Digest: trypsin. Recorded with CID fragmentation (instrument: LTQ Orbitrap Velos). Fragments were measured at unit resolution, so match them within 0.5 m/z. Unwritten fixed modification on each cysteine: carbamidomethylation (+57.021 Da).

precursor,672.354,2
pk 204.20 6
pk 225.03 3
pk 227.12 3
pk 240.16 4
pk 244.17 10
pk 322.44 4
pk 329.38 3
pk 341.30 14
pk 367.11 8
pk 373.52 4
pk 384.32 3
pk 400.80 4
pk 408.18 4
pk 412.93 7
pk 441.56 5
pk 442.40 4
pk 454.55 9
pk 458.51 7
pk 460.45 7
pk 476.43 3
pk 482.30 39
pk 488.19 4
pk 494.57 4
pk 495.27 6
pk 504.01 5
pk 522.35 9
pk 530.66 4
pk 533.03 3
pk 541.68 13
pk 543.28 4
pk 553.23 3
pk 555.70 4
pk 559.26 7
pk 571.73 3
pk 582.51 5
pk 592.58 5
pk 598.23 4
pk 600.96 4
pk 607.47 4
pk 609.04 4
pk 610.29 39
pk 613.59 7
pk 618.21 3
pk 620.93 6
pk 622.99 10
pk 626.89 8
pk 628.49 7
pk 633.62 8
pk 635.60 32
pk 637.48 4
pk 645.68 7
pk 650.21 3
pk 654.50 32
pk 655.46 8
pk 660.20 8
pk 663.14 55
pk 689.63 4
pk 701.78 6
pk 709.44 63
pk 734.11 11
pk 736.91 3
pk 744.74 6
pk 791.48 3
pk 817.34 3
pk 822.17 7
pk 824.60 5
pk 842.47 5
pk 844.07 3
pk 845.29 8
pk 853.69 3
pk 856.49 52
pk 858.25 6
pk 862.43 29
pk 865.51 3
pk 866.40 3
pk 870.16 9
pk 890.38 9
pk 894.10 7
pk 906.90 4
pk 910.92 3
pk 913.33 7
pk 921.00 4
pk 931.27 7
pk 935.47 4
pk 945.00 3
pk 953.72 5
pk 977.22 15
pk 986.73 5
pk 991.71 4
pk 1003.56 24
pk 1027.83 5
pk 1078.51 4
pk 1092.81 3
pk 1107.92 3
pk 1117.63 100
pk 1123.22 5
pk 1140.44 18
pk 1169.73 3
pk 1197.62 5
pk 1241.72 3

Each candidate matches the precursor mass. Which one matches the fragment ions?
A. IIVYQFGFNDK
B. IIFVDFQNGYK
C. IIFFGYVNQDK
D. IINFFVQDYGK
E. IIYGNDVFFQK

The peptide is IINFFVQDYGK (D). For the b and y ions, the match counts are 4 for A, 7 for B, 5 for C, 18 for D and 4 for E.

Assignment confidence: 0.99
Fragment annotation: 204.20 y2 | 227.12 b2 | 341.30 b3 | 460.45 a4 | 482.30 y4 | 610.29 y5 | 635.60 b5 | 663.14 prec-H2O++ | 709.44 y6 | 856.49 y7 | 862.43 b7 | 1003.56 y8 | 1117.63 y9 | 1140.44 b9 | 1197.62 b10